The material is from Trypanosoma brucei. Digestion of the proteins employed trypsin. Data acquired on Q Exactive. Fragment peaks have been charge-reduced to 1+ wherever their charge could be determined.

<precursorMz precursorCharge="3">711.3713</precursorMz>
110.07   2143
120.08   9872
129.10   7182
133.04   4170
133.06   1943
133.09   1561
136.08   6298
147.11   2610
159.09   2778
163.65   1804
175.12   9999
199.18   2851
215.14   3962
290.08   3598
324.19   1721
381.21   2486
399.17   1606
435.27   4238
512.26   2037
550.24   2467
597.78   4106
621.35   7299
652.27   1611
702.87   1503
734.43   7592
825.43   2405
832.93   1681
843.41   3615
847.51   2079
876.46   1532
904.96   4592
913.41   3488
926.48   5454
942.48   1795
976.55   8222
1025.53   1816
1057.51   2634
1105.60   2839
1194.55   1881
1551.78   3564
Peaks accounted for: imm(H) = 110.07; y1 = 175.12; b3 = 324.19; b4 = 381.21; y4 = 512.26; y10^2 = 597.78; y14^2 = 832.93; y7 = 843.41; y15^2 = 876.46; y16^2 = 904.96; y8 = 942.48; y9 = 1057.51; y10 = 1194.55; y13 = 1551.78
Top candidate: [-17.0265]-QLVGSLMLLHDVSMLEAHR
Conf.: very high, 99%
Mods: cyclisation to pyroglutamate on the N-terminus
Elemental formula: C93H154N26O27S2
Calculated monoisotopic mass: 2131.0918 Da
Error: +0.1 ppm
Share of listed intensity explained: 30%
Cleavages seen: 10 of 18
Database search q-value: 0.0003
Protein: N-acetyltransferase B complex (NatB) non catalytic subunit (Tb06.28P18.1160, Q585L6)
Residues: 676-694
Organism: Trypanosoma brucei
Residues the ladder does not order: Q1-V3, M7-L9, S13-L15, E16-H18